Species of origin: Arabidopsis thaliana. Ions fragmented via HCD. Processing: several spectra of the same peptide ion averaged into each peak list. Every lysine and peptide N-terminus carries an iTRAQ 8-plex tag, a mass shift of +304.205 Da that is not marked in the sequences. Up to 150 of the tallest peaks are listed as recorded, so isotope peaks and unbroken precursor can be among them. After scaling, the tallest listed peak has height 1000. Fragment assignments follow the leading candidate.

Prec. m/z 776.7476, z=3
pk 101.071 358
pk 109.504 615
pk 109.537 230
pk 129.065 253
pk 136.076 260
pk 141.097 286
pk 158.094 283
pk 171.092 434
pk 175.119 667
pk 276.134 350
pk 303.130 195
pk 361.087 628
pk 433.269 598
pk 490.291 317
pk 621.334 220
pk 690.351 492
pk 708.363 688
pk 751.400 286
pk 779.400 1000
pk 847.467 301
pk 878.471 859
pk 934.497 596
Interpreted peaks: 175.119 y1+ +R, 847.467 y9+, 934.497 y10+ +S, 433.269 b1+ +Q, 490.291 b2+ +G, 621.334 b3+ +M, 708.363 b4+ +S, 779.400 b5+ +A, 878.471 b6+ +V, 158.094 y1-NH3+, 690.351 b4-H2O+, 751.400 a5+, 129.065 internal GA, 276.134 internal FQ, 303.130 internal SSGA, 101.071 imm(Q)
Candidate: QGMSAVFQQLSSGAVTSGLR (0.90)
Modifications: only the fixed ones
Explained intensity: 75%
Protein match: Cyclase-associated protein 1 (CAP1, O65902)
Taxon: Arabidopsis thaliana